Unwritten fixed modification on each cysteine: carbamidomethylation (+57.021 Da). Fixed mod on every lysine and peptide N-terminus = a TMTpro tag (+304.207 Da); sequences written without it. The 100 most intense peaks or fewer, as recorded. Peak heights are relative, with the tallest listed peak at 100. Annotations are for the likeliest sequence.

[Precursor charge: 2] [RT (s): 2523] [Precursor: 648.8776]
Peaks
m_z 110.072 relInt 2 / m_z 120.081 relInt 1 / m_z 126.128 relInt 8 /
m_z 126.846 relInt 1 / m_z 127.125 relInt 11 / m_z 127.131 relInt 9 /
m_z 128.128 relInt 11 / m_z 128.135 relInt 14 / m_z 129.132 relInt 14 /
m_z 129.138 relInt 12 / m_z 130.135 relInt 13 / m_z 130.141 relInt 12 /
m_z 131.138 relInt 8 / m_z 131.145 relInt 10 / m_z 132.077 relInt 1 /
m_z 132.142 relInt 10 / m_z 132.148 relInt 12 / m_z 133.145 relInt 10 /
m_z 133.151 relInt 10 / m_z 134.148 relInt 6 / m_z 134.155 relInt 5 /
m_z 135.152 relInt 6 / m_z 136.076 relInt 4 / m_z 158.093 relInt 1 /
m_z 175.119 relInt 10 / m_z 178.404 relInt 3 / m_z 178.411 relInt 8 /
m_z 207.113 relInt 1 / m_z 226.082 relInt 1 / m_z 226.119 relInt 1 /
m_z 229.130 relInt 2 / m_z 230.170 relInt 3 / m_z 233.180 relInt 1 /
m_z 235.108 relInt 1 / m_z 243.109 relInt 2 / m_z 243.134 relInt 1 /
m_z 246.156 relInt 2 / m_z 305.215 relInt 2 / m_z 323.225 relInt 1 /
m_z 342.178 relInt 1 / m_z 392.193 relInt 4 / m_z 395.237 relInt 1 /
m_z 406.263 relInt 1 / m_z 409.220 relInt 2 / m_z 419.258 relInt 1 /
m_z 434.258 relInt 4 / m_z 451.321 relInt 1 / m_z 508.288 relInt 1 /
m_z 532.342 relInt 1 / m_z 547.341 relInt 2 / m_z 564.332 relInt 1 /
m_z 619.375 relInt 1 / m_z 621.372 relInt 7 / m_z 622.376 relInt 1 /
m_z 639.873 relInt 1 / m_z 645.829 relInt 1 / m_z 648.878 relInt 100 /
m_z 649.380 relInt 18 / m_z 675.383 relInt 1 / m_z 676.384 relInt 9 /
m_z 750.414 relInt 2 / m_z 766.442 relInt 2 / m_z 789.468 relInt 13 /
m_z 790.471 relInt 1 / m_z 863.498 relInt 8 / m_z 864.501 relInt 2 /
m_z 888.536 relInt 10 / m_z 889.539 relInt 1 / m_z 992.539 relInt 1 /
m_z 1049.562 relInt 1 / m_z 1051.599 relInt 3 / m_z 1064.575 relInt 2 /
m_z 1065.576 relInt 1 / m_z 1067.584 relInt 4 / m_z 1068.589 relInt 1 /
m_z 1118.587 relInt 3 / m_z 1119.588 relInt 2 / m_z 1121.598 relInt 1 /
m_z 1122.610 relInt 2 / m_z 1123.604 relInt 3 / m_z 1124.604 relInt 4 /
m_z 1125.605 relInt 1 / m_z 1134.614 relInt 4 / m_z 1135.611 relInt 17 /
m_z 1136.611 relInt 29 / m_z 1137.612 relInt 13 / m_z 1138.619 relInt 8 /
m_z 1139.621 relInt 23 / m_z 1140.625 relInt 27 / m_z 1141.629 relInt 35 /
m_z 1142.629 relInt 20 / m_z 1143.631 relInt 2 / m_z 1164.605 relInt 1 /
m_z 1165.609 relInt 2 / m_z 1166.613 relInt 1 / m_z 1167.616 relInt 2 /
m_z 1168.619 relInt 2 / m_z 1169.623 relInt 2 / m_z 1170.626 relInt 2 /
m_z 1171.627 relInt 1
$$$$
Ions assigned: 175.119 = y(1) +R, 246.156 = y(2) +A, 409.220 = y(3) +Y, 508.288 = y(4) +V, 621.372 = y(5) +L, 750.414 = y(6) +E, 863.498 = y(7) +L, 434.258 = b(1) +E, 547.341 = b(2) +L, 676.384 = b(3) +E, 789.468 = b(4) +L, 888.536 = b(5) +V, 1051.599 = b(6) +Y, 158.093 = y(1)-NH3, 229.130 = y(2)-NH3, 392.193 = y(3)-NH3, 406.263 = a(1), 639.873 = parent-H2O++, 648.878 = parent++, 136.076 = imm Y, 305.215 = whole tag, 126.128 = reporter ion, 127.125 = reporter ion, 127.131 = reporter ion, 128.128 = reporter ion, 128.135 = reporter ion, 129.132 = reporter ion, 129.138 = reporter ion, 130.135 = reporter ion, 130.141 = reporter ion, 131.138 = reporter ion, 131.145 = reporter ion, 132.142 = reporter ion, 132.148 = reporter ion, 133.145 = reporter ion, 133.151 = reporter ion, 134.148 = reporter ion, 134.155 = reporter ion, 135.152 = reporter ion, 622.376 = y(5) iso1, 649.380 = parent++ iso1, 790.471 = b(4) iso1, 864.501 = y(7) iso1, 889.539 = b(5) iso1
Likeliest peptide: ELELVYAR (prob. 99%)
Chemical formula: C53[13C]7H98N12[15N]2O17; Mass error: -0.3 ppm; Matched intensity: 60%; Backbone bonds with an ion: 7 of 7; Protein: Major vault protein (MVP, Q14764); Protein positions: 767-774; Residues the ladder does not order: none

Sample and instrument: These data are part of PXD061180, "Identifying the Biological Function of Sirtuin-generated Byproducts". The biological material was derived from Homo sapiens. The study asks whether O-acetyl-ADP-ribose, a byproduct of sirtuin deacetylation, and related metabolites bind proteins. HCT116 cell lysates were treated with water or each metabolite, heated over a temperature gradient, and the soluble proteome was quantified in one TMTpro multiplex using a proteome integral solubility (PISA) assay. The runs are basic reversed-phase fractions of that single multiplex. The sample: strain: HCT116; material: cell lysate; extract: soluble fraction after 48-58 °C heat gradient; multiplexed treatments: water control, O-acetyl-ADP-ribose, ADP-ribose, nicotinamide, NAD, AMP (1 mM each). The sample was digested using trypsin. Instrument used: Orbitrap Fusion Lumos. Fragmentation used: HCD.